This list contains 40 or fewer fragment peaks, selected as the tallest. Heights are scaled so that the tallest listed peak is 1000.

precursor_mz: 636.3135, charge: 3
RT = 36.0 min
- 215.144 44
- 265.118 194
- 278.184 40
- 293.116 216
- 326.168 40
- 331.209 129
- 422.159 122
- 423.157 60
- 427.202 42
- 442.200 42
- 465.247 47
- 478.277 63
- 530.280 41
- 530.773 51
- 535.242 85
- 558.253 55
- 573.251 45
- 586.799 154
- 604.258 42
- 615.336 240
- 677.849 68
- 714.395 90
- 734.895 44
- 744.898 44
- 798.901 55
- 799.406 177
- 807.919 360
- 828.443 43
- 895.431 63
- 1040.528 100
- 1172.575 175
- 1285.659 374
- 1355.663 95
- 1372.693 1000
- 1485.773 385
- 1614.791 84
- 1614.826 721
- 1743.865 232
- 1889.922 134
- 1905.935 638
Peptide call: YEELSLNETNVHFVGR
Confidence: 0.99
Could also be: none
Matched intensity: 79%
Source protein: UDP-galactopyranose mutase (CCNA_00465, A0A0H3C4Q9)
Taxon: Caulobacter vibrioides
Fragment annotation:
1372.693  y(12)
1614.826  y(14)
1485.773  y(13)
1285.659  y(11)
807.919  y(14)²⁺
615.336  y(5)
1743.865  y(15)
293.116  b(2)
265.118  a(2)
799.406  y(14)-NH3²⁺
1172.575  y(10)
586.799  y(10)²⁺
331.209  y(3)
422.159  b(3)
1040.528  y(9)-H2O
1355.663  y(12)-NH3
714.395  y(6)
535.242  b(4)
677.849  y(12)-H2O²⁺
478.277  y(4)
798.901  y(14)-H2O²⁺
465.247  y(8)²⁺
734.895  y(13)-NH3²⁺
828.443  y(7)
604.258  b(5)-H2O

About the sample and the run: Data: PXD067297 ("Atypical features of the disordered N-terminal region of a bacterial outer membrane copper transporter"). The sample comes from Caulobacter vibrioides NA1000. Sample conditions: strain: NA1000; medium: PYE. The digestion used trypsin. Measurements were performed with timsTOF Pro as the instrument.